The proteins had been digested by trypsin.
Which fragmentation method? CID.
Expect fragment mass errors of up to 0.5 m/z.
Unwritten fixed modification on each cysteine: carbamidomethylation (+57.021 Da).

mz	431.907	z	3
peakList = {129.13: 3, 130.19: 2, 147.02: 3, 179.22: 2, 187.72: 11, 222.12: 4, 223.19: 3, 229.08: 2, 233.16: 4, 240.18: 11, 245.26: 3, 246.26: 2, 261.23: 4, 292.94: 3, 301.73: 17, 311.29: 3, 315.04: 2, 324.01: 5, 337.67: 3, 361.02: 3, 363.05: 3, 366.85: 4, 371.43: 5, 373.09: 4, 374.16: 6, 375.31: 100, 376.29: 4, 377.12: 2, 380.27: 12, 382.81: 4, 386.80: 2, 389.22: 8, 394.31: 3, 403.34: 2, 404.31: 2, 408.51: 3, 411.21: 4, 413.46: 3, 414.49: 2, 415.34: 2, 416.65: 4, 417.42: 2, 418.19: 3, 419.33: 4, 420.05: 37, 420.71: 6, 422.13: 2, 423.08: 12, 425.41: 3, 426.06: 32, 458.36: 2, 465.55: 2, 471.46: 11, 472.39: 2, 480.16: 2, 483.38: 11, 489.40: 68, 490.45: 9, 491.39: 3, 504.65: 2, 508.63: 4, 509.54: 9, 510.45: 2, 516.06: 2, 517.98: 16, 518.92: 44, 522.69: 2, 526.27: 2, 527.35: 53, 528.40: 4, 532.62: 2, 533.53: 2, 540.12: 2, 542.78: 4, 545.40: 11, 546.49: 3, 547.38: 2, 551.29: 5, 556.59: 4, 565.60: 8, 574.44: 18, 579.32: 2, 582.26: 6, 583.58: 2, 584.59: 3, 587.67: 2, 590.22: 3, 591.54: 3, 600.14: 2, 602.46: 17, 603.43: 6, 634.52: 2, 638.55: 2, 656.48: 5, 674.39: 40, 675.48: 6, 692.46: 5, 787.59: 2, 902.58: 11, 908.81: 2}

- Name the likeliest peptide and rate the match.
  EKATDFIDKVK - secure

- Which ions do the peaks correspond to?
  {"y(3) 2+": 187.72, "b(2)-H2O": 240.18, "y(5) 2+": 301.73, "y(6) 2+": 375.31, "y(10) 3+": 389.22, "parent-H2O 3+": 426.06, "y(4)-H2O": 471.46, "y(8) 2+": 483.38, "y(4)": 489.40, "y(4) iso1": 490.45, "y(9) 2+": 518.92, "b(5)-H2O": 527.35, "b(5)-H2O iso1": 528.40, "b(5)": 545.40, "b(5) iso1": 546.49, "y(5)": 602.46, "y(5) iso1": 603.43, "b(6)-H2O": 674.39, "b(6)-H2O iso1": 675.48, "b(6)": 692.46, "b(8)-H2O": 902.58}

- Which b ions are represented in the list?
  b5 and b6.